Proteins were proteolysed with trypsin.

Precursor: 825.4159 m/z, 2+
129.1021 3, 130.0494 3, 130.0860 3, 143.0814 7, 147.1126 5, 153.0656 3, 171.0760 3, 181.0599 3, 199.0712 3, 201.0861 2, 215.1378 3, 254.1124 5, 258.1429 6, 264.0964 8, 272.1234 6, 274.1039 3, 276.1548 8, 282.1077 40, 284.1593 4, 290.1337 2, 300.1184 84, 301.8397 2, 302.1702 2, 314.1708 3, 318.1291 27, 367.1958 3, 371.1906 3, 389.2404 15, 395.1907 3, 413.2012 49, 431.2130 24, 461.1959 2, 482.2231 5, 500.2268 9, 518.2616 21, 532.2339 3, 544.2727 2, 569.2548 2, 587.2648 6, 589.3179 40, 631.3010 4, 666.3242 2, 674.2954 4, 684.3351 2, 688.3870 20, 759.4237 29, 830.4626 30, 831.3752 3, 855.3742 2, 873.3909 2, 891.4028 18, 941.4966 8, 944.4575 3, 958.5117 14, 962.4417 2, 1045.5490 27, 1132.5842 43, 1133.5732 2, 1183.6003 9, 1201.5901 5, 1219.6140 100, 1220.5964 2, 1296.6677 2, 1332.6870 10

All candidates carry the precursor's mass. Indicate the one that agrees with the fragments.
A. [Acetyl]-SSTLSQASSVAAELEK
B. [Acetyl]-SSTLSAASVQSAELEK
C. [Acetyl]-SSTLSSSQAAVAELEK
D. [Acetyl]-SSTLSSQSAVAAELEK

C - [Acetyl]-SSTLSSSQAAVAELEK. b and y ions matched in the spectrum: 12 for A, 10 for B, 17 for C and 14 for D.

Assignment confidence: near certain, 99%
Annotation: y1 147.1126, y2 276.1548, y3 389.2404, y5 589.3179, y6 688.3870, y7 759.4237, y8 830.4626, y9 958.5117, y10 1045.5490, y11 1132.5842, y12 1219.6140, y13 1332.6870, b1 130.0494, b3 318.1291, b4 431.2130, b9 891.4028, b10 962.4417, y1-H2O 129.1021, y1-NH3 130.0860, y2-H2O 258.1429, y9-NH3 941.4966, b2-H2O 199.0712, b3-H2O 300.1184, b4-H2O 413.2012, b6-H2O 587.2648, b7-H2O 674.2954, b9-H2O 873.3909, a3 290.1337, int AA 143.0814, int AE 201.0861, int TL 215.1378, int STL-H2O 284.1593, int STL 302.1702, int AEL 314.1708, int AVAE 371.1906